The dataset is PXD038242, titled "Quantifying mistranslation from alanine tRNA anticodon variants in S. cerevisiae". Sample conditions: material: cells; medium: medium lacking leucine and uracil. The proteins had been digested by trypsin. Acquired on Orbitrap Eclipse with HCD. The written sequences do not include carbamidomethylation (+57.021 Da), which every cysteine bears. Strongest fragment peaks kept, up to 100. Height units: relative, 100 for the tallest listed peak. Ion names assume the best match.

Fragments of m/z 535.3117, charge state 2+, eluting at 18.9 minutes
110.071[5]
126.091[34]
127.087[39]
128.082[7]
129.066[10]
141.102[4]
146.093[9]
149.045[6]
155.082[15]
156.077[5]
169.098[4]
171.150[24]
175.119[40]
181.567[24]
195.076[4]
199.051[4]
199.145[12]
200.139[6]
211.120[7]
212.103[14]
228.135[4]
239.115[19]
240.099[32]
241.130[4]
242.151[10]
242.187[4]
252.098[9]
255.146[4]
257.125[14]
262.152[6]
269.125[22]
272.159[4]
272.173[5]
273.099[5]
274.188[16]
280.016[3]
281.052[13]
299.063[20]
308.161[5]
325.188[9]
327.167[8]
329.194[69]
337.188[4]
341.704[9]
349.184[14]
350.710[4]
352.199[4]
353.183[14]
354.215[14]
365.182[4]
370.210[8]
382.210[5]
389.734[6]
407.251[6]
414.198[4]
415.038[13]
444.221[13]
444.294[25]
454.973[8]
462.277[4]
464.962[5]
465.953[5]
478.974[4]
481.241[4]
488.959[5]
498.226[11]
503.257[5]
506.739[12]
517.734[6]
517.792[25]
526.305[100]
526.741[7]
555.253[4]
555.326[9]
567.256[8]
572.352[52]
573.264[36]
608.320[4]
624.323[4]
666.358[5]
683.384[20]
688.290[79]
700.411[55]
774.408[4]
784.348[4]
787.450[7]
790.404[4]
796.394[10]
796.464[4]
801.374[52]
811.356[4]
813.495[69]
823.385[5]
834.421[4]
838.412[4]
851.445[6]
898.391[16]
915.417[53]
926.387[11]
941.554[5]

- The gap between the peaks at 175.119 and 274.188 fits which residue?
  The difference is 99.069, which corresponds to valine (V), residue mass 99.068.

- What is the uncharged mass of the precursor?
  The value is 1068.609 Da, the product of (m/z − 1.00728) and 2.

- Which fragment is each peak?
  175.119 y1 | 274.188 y2 | 444.294 y3 | 572.352 y4 | 700.411 y5 | 350.710 y5^2+ | 813.495 y6 | 407.251 y6^2+ | 941.554 y7 | 257.125 b2 | 370.210 b3 | 555.326 y4-NH3 | 683.384 y5-NH3 | 796.464 y6-NH3 | 239.115 b2-H2O | 240.099 b2-NH3 | 352.199 b3-H2O | 353.183 b3-NH3 | 481.241 b4-NH3 | 608.320 b5-H2O | 526.305 parent-H2O^2+ | 126.091 K(ac)-NH3 immonium

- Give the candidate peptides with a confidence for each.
  QQLQQK[Acetyl]VR
Confidence: 99%
Alternative assignments: none
Looks chimeric with: GPNLDEDGPR/2 at m/z 535.25, with 155.082 b2 | 269.125 b3 | 272.173 y2 | 329.194 y3 | 382.210 b4 | 444.221 y4 | 573.264 y5 | 688.290 y6 | 801.374 y7 | 915.417 y8